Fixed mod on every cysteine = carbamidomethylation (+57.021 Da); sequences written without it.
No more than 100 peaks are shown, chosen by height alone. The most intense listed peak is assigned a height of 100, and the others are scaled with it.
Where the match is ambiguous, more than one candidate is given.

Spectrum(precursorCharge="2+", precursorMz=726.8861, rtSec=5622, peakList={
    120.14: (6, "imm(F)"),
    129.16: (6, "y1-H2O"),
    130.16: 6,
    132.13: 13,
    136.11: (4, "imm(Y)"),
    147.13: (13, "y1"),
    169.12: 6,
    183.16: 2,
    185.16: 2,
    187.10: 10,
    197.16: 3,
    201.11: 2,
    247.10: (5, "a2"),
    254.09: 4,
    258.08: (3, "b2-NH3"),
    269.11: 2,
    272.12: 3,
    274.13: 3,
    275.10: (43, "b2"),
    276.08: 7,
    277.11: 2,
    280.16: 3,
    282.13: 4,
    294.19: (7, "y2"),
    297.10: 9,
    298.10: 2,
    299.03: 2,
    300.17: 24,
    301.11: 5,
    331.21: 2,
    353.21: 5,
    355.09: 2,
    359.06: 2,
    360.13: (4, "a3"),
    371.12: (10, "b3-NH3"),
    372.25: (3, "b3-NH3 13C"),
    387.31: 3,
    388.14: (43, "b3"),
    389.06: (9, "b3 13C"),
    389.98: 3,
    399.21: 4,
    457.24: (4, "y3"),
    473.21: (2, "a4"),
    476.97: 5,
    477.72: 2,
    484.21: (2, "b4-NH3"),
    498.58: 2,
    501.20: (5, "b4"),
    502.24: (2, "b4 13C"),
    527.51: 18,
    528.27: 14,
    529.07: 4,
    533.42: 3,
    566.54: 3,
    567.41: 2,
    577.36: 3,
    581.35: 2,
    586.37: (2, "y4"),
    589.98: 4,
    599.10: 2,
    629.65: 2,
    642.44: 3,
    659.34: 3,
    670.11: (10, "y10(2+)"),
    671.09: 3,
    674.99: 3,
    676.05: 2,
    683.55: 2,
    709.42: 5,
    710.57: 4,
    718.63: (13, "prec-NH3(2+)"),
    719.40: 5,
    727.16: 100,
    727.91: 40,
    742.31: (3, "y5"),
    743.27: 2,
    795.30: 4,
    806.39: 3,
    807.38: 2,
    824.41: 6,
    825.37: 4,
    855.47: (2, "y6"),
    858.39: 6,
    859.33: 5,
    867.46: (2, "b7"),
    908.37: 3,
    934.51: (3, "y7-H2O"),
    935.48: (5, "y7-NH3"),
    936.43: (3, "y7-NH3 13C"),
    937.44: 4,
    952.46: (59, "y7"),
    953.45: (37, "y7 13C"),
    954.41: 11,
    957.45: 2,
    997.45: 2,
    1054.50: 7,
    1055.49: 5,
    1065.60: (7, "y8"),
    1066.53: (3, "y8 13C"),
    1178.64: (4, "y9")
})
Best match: NCLLPLREYFK, 99%
Modifications: only the fixed ones
Molecular formula: C67H105N17O17S
Mass error: -1.3 ppm
From protein: DNA (cytosine-5)-methyltransferase 3-like (Dnmt3l, Q9CWR8)
Organism: Mus musculus

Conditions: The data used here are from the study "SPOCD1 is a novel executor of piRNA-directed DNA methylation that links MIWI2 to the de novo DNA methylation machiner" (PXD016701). This sample is of Mus musculus origin. Conditions of this sample: material: foetal testis; time: embryonic day 16.5; genotype: Spocd1 HA-tagged (Spocd1HA/+); treatment: benzonase; extract: anti-HA immunoprecipitation. Enzyme used for proteolysis: trypsin. Which instrument and fragmentation? Orbitrap Fusion Lumos and HCD. Fragment masses are of low resolution, good to about 0.5 m/z.